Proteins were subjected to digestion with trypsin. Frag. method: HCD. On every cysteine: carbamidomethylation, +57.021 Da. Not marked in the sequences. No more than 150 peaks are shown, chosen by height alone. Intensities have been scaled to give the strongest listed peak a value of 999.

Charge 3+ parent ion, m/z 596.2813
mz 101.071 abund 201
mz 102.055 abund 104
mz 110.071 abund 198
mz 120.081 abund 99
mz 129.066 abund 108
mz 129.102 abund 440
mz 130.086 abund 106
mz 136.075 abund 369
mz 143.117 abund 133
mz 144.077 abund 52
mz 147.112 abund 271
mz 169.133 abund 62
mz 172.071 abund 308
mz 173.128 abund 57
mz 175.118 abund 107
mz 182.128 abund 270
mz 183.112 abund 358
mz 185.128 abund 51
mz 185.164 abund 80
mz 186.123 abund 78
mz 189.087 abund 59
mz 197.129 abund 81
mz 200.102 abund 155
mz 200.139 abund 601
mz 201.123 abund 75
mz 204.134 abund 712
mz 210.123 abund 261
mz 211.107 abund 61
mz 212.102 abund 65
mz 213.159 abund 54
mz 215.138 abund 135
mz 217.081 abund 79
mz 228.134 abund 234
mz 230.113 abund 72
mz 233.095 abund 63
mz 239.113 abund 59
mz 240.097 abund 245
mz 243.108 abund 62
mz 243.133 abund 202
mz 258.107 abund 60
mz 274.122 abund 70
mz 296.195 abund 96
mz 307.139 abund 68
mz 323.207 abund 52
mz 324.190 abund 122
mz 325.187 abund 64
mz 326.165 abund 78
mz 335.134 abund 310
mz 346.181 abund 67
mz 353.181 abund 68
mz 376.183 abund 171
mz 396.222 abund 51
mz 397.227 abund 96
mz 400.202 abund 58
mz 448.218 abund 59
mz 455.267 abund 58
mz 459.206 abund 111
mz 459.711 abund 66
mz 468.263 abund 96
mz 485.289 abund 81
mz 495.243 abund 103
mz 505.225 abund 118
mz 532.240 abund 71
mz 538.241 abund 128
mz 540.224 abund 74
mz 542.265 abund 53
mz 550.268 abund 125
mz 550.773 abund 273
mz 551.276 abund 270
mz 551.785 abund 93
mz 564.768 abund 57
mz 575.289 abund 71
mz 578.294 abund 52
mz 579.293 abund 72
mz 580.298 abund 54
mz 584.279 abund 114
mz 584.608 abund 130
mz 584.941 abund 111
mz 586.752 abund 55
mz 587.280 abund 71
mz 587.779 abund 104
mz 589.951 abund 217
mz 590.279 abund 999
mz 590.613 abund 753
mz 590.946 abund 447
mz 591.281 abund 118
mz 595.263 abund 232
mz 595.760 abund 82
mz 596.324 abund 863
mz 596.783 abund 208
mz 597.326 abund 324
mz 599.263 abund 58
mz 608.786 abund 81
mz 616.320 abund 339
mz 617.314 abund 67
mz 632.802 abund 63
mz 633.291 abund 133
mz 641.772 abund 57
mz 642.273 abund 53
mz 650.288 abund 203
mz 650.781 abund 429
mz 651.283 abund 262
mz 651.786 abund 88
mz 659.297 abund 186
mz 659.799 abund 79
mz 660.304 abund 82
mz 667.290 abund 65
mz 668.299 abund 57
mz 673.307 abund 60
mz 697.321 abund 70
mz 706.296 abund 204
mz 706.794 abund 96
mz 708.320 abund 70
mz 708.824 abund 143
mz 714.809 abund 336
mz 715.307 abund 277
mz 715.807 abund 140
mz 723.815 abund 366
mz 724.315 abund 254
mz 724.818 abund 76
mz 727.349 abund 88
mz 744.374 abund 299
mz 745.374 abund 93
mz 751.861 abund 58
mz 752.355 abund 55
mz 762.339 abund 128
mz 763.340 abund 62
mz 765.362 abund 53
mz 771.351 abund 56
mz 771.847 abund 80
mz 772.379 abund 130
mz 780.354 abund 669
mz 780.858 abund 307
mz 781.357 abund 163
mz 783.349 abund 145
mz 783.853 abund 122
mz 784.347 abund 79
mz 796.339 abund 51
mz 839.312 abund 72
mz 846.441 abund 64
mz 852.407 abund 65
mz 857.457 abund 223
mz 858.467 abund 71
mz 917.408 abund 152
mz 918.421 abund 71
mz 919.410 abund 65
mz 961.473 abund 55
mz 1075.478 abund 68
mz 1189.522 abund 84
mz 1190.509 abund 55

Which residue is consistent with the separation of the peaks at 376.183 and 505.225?
The gap amounts to 129.042; the matching residue is glutamate (E) at residue mass 129.043.

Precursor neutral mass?
1785.822 Da, which is the difference m/z − 1.00728 multiplied by 3.

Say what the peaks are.
147.112 is y1 | 204.134 is y2 | 376.183 is y4 | 505.225 is y5 | 780.354 is y7 | 917.408 is y8 | 459.206 is y8²⁺ | 1075.478 is y10 | 538.241 is y10²⁺ | 1189.522 is y11 | 659.297 is y12²⁺ | 723.815 is y13²⁺ | 228.134 is b2 | 129.102 is y1-H2O | 130.086 is y1-NH3 | 186.123 is y2-H2O | 762.339 is y7-H2O | 586.752 is y11-NH3²⁺ | 650.288 is y12-H2O²⁺ | 650.781 is y12-NH3²⁺ | 714.809 is y13-H2O²⁺ | 771.351 is y14-H2O²⁺ | 771.847 is y14-NH3²⁺ | 210.123 is b2-H2O | 211.107 is b2-NH3 | 323.207 is b3-H2O | 324.190 is b3-NH3 | 495.243 is b9-H2O²⁺ | 632.802 is b11-H2O²⁺ | 697.321 is b12-H2O²⁺ | 783.349 is b14-H2O²⁺ | 101.071 is a1 | 200.139 is a2 | 590.279 is p-H2O³⁺ | 144.077 is internal NG-CO | 172.071 is internal NG | 185.164 is internal VI-CO | 213.159 is internal VI | 215.138 is internal IE-CO | 230.113 is internal EQ-CO | 239.113 is internal TH | 240.097 is internal EQ-H2O | 243.108 is internal QN | 243.133 is internal IE | 258.107 is internal EQ | 102.055 is Imm-E | 110.071 is Imm-H | 120.081 is Imm-F | 459.711 is y8²⁺ iso1 | 590.613 is p-H2O³⁺ iso1 | 590.946 is p-H2O³⁺ iso2 | 591.281 is p-H2O³⁺ iso3 | 651.283 is y12-NH3²⁺ iso1 | 651.786 is y12-NH3²⁺ iso2 | 659.799 is y12²⁺ iso1 | 660.304 is y12²⁺ iso2 | 715.307 is y13-H2O²⁺ iso1 | 715.807 is y13-H2O²⁺ iso2 | 724.315 is y13²⁺ iso1 | 724.818 is y13²⁺ iso2 | 763.340 is y7-H2O iso1 | 781.357 is y7 iso1 | 783.853 is b14-H2O²⁺ iso1

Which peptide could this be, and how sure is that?
QVIEQNGTHFQEGDGK
Certainty: confident

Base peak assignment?
m/z: 590.279 | Ion: p-H2O³⁺ | Description: the whole peptide after loss of water

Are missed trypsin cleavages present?
No site was missed.